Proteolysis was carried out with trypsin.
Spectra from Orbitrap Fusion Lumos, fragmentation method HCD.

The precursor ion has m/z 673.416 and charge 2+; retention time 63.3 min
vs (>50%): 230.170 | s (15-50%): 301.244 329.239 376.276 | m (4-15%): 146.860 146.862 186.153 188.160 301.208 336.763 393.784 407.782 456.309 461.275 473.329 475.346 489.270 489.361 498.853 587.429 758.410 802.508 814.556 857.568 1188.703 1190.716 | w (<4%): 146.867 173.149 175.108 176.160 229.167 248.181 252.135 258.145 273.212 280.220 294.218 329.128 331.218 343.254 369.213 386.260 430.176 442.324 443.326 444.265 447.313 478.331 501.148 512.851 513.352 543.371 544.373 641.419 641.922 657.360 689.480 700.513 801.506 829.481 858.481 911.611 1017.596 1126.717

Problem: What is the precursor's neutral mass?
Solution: 1344.817 Da, calculated as (m/z − 1.00728) × 2.

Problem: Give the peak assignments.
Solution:
y1 +K[TMT6plex]	376.276
y2 +I	489.361
y4 +TV	689.480
y6 +PA	857.568
y7 +C[Carbamidomethyl]	1017.596
b1 +[TMT6plex]-V	329.239
b2 +C[Carbamidomethyl]	489.270
b4 +PA	657.360
b5 +T	758.410
a1	301.244
a2	461.275
C[Carbamidomethyl]PA internal	329.128
PATV internal	369.213
C[Carbamidomethyl]PAT internal	430.176
tag ion	230.170

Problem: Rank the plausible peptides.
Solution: [TMT6plex]-VC[Carbamidomethyl]PATVIK[TMT6plex] - very strong, 99%